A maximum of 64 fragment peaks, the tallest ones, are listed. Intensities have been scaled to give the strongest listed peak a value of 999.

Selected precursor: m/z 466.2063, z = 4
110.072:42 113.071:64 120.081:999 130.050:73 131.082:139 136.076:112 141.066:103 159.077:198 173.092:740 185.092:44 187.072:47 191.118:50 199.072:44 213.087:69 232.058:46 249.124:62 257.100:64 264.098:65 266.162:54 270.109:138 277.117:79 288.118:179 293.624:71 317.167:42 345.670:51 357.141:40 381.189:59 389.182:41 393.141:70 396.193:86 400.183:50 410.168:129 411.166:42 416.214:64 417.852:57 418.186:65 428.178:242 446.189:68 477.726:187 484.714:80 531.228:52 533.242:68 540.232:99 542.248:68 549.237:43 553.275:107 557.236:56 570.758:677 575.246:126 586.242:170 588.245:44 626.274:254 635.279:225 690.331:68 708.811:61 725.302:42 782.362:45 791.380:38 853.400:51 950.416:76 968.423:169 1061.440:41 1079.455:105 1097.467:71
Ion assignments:
imm(H) 110.072
imm(F) 120.081
a(2) 131.082
imm(Y) 136.076
b(2)-H2O 141.066
b(2) 159.077
y(2) 173.092
int DP-CO 185.092
int EG 187.072
int DP 213.087
int FE-CO 249.124
int HK 266.162
b(3)-H2O 270.109
int FE 277.117
b(3) 288.118
y(6)^2+ 345.670
b(4)-H2O 357.141
int HKD 381.189
y(7)^2+ 396.193
y(4) 416.214
b(5)-H2O 428.178
b(5) 446.189
y(8)^2+ 477.726
y(9)-H2O^2+ 533.242
y(9)^2+ 542.248
y(5) 553.275
y(10)^2+ 570.758
b(6)-H2O 575.246
y(11)-H2O^2+ 626.274
y(11)^2+ 635.279
y(6) 690.331
y(12)^2+ 708.811
y(7) 791.380
Proposed sequence: GTESAFEGEYTHHKDPG, 99%
Precursor mass error: +2.5 ppm
Backbone bonds with an ion: 12 of 16
Protein: Methionine-R-sulfoxide reductase B3 (MSRB3, Q8IXL7)
Protein's organism: Homo sapiens

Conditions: The sample under study is from Homo sapiens. Ion dissociation was performed by HCD.